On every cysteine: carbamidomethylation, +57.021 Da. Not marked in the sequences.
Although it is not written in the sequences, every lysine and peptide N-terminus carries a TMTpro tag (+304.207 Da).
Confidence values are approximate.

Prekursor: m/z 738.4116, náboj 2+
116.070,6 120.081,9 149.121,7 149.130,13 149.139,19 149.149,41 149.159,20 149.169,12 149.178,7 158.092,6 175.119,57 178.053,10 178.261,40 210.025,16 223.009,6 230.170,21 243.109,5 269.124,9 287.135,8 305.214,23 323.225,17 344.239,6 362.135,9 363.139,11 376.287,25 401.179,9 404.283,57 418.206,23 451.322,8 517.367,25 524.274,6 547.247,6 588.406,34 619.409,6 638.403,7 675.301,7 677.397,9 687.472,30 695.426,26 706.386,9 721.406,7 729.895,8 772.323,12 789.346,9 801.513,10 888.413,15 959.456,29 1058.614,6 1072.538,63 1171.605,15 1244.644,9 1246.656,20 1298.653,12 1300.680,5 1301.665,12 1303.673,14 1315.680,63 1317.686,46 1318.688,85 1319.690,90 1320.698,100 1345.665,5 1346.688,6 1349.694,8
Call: VLAVNQENER (confidence 99%)
Molecular formula: C56[13C]7H107N17[15N]2O21 | Theoretical neutral mass: 1474.8064 Da | Explained intensity: 35% | Backbone bonds with an ion: 8 of 9 | Protein match: Alpha-actinin-2 (Actn2, Q9JI91) | Position in protein: 272-281 | Organism: Mus musculus | Order not shown by the fragments: N8-E9
Fragment assignments:
y1-17 158.09
y1 175.12
y2-17 287.14
intact tag 305.21
a1 376.29
y3-17 401.18
b1 404.28
y3 418.21
b2 517.37
y4 547.25
b3 588.41
y5 675.30
b4 687.47
precursor-17^2+ 729.90
y6-17 772.32
y6 789.35
b5 801.51
y7 888.41
y8 959.46
b7 1058.61
y9 1072.54

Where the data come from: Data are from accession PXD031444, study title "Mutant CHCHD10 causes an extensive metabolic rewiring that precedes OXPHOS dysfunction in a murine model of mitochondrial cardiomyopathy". Origin (species): Mus musculus. Conditions of this sample: material: heart. Proteins were cut into peptides with trypsin. Mass spectrometer: Orbitrap Fusion Lumos. Fragmentation method: HCD.